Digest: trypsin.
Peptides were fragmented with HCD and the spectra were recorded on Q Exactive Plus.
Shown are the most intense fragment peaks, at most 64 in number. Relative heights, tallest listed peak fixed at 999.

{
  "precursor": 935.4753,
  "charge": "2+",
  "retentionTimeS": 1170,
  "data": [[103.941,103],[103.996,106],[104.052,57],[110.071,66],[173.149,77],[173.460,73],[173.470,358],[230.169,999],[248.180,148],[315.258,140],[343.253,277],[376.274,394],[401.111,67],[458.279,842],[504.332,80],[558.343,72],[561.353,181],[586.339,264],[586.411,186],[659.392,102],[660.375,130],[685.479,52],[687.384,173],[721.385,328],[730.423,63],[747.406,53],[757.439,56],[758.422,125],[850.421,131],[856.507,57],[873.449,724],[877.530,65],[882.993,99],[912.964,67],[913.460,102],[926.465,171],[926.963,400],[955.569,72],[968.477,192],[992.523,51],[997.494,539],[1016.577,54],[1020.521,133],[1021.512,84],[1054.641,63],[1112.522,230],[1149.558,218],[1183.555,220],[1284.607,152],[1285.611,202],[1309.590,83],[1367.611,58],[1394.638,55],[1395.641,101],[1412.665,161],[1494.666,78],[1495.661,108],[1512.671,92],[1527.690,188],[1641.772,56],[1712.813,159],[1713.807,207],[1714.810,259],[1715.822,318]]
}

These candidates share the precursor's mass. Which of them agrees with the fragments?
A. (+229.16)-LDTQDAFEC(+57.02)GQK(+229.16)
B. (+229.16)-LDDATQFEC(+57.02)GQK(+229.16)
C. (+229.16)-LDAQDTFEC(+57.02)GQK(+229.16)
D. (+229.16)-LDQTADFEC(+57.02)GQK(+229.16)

D - (+229.16)-LDQTADFEC(+57.02)GQK(+229.16).

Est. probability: 99%
Fragment matches:
mz,ion
230.169,tag ion
458.279,b2
873.449,b6
997.494,y6
926.963,parent-NH3^2
376.274,y1
721.385,y4
343.253,b1
586.339,b3
1112.522,y7
1183.555,y8
1149.558,b8
1285.611,y9 M+1
1527.690,y11
561.353,y3
687.384,b4
926.465,parent-H2O^2
1412.665,y10
1284.607,y9
315.258,a1
1020.521,b7
850.421,y5
758.422,b5
1495.661,b11 M+1
659.392,a4
1395.641,y10-NH3
1309.590,b9
504.332,y2
1494.666,b11
558.343,a3
730.423,a5
992.523,a7